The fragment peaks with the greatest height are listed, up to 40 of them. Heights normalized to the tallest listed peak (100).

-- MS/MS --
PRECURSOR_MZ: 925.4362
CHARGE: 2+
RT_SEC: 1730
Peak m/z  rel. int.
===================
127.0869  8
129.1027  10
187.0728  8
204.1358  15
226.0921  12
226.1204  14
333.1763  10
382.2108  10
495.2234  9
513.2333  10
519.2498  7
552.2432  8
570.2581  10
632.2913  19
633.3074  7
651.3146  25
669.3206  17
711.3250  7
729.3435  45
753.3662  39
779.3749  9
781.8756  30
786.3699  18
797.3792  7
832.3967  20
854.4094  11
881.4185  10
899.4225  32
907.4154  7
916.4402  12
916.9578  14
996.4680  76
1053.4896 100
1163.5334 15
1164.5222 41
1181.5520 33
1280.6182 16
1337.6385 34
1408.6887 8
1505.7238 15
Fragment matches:
| m/z | ion |
|---|---|
| 204.1358 | y2 +GK |
| 333.1763 | y3 +E |
| 519.2498 | y5 +GE |
| 632.2913 | y6 +P(+15.99) |
| 729.3435 | y7 +P |
| 786.3699 | y8 +G |
| 899.4225 | y9 +P(+15.99) |
| 996.4680 | y10 +P |
| 1053.4896 | y11 +G |
| 1181.5520 | y12 +Q |
| 1280.6182 | y13 +V |
| 1337.6385 | y14 +G |
| 1408.6887 | y15 +A |
| 1505.7238 | y16 +P |
| 753.3662 | y16(2+) |
| 781.8756 | y17(2+) +G |
| 832.3967 | y18(2+) +T |
| 187.0728 | b2 +GE |
| 513.2333 | b6 |
| 570.2581 | b7 +G |
| 669.3206 | b8 +V |
| 797.3792 | b9 +Q |
| 854.4094 | b10 +G |
| 129.1027 | y1-H2O |
| 711.3250 | y7-H2O |
| 1163.5334 | y12-H2O |
| 1164.5222 | y12-NH3 |
| 495.2234 | b6-H2O |
| 552.2432 | b7-H2O |
| 651.3146 | b8-H2O |
| 779.3749 | b9-H2O |
| 916.4402 | p-H2O(2+) |
| 226.1204 | internal-GPA |
| 382.2108 | internal-VQGP |
ID: GETGPAGVQGPP(+15.99)GPP(+15.99)GEEGK
Match confidence: 75%
Measured neutral mass: 1848.858 Da

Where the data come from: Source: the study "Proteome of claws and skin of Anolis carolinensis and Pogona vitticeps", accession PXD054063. Organisms in this study: Anolis carolinensis and Pogona vitticeps. Recorded for this sample: material: back skin. Protein digestion was performed with trypsin. Precursors were fragmented using HCD; instrument: Orbitrap Exploris 480.